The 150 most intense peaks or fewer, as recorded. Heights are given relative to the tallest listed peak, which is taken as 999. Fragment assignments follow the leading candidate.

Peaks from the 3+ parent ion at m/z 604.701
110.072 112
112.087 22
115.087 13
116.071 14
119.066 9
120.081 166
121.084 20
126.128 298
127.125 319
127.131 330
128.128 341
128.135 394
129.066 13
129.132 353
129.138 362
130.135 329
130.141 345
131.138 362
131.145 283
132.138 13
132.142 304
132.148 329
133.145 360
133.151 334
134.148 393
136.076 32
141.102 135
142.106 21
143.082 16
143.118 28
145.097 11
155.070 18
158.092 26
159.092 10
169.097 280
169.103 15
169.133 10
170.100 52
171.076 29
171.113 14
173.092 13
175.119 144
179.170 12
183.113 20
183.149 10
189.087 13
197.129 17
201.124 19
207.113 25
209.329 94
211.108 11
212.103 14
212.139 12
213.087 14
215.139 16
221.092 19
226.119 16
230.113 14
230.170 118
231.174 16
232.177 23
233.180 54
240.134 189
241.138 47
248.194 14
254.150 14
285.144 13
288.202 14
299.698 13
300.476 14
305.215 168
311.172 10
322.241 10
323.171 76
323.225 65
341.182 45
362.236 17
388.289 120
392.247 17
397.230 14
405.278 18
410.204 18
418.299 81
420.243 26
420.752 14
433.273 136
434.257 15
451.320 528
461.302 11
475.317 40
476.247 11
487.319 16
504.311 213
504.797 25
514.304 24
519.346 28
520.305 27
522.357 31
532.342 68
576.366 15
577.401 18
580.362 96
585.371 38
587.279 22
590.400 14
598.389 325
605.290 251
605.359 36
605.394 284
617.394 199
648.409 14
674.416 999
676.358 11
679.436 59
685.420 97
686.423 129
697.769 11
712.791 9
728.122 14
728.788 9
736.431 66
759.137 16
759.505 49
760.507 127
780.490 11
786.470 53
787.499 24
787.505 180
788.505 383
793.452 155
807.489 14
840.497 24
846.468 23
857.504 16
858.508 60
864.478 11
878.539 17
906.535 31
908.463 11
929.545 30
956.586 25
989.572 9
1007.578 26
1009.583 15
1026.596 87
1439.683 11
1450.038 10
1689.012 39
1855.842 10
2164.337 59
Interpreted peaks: y1+ +K(tmtpro) (451.32), y2+ +F (598.39), y2++ (299.70), y3+ +S (685.42), y4+ +T (786.47), y5+ +A (857.50), b1+ +(tmtpro)-Q (433.27), b2+ +A (504.31), b3+ +L (617.39), b4+ +G (674.42), b5+ +I (787.50), y7-H2O+ (1007.58), a1+ (405.28), a5+ (759.51), int AA-CO (115.09), int PA-CO (141.10), int AA (143.08), int LG-CO (143.12), int AT-CO (145.10), int PA (169.10), int TS-H2O (171.08), int LG (171.11), int AT (173.09), int TS (189.09), int PAA (240.13), int PAAT (341.18), Imm-F (120.08), cleaved tag (305.22), reporter (126.13), reporter (127.13), reporter (127.13), reporter (128.13), reporter (128.14), reporter (129.13), reporter (129.14), reporter (130.14), reporter (130.14), reporter (131.14), reporter (131.15), reporter (132.14), reporter (132.14), reporter (132.15), reporter (133.15), reporter (133.15), reporter (134.15), Imm-F isotope (121.08), int PA-CO isotope (142.11), int PA isotope (170.10), int PAA isotope (241.14)
Candidate peptides:
1) (tmtpro)-QALGIPAATSFK(tmtpro) 99%
PTMs: a TMTpro tag on the N-terminus and a TMTpro tag on K12
Elemental formula: C71[13C]14H140N16[15N]4O22
Theoretical neutral mass: 1811.0802 Da
Share of listed intensity explained: 69%
Bond coverage: 10 of 11
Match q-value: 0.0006
Neutral mass: 1811.081 Da
Order not fixed by the main ion series: P6-A7

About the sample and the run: The biological source of the sample is Python bivittatus. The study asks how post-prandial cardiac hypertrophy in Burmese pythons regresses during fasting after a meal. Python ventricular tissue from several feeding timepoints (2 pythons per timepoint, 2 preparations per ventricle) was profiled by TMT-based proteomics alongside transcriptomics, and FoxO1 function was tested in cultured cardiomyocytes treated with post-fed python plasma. The enzyme used for digestion was trypsin. Recorded on Q Exactive HF-X. Note that fragments of known charge are reported as if singly charged.